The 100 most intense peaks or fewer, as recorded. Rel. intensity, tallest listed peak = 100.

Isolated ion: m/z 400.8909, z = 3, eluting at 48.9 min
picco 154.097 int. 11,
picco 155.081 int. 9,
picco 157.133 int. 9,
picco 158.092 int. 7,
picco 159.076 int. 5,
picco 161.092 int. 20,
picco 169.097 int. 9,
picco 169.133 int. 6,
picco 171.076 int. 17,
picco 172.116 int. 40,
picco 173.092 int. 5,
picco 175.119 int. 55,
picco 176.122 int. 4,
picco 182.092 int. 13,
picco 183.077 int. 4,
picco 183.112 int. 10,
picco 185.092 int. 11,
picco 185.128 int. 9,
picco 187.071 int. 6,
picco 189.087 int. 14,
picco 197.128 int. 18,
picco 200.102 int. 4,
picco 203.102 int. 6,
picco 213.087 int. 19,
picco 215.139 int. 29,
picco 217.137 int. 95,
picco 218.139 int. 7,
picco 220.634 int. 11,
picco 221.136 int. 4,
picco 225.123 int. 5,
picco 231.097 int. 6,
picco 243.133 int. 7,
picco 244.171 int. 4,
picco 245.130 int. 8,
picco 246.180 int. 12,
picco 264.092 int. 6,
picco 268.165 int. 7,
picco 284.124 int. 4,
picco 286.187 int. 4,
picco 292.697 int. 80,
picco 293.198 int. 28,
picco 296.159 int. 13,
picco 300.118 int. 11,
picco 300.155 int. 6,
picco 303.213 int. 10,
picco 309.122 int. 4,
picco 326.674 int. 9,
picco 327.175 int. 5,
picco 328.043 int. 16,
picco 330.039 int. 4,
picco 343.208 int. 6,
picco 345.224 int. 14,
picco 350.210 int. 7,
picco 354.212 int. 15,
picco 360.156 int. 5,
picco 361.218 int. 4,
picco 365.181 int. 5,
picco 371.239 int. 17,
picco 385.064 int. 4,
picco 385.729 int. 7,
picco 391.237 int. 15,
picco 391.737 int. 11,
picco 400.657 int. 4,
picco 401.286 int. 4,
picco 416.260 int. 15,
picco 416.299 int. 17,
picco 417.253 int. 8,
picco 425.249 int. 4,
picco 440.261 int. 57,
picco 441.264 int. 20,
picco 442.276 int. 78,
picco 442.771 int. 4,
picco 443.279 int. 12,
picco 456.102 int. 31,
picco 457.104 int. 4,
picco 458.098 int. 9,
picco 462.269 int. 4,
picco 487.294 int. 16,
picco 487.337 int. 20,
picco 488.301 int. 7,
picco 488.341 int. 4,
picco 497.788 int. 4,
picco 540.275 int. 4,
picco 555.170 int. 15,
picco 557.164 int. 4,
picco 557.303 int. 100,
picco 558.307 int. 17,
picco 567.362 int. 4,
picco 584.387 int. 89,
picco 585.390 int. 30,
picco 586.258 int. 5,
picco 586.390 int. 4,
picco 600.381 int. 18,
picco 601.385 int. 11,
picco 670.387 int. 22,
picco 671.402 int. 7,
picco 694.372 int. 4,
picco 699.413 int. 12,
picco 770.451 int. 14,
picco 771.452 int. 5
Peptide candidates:
* STELADPALKR: 99%
Mods: none
Theoretical neutral mass: 1199.6510 Da
Precursor mass error: -0.1 ppm
Explained intensity: 32%
Bonds covered: 8 of 10
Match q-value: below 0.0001
Protein's organism: Ruegeria pomeroyi
Precursor neutral mass: 1199.651 Da
Order taken from the database: S1-T2, E3-L4
Assignments:
584.387	y5
292.697	y5++
175.119	y1
585.390	y5 isotope
293.198	y5++ isotope
161.092	a2
487.337	y4
171.076	b2-H2O
416.299	y3
770.451	y7
189.087	b2
699.413	y6
300.118	b3-H2O
303.213	y2
158.092	y1-NH3
350.210	y6++
385.729	y7++
300.155	int. LAD
771.452	y7 isotope
567.362	y5-NH3
586.390	y5 2nd isotope
284.124	int. ADP
497.788	y9-H2O++
176.122	y1 isotope
244.171	y4++
286.187	y2-NH3
488.341	y4 isotope

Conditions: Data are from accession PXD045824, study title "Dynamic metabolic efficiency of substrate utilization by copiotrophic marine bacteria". The study's record names Alteromonas macleodii and Ruegeria pomeroyi DSS-3. The sample: strain: DSS-3; material: cells; medium: acetate. Proteins were subjected to digestion with trypsin. Instrument for these spectra: Orbitrap Fusion.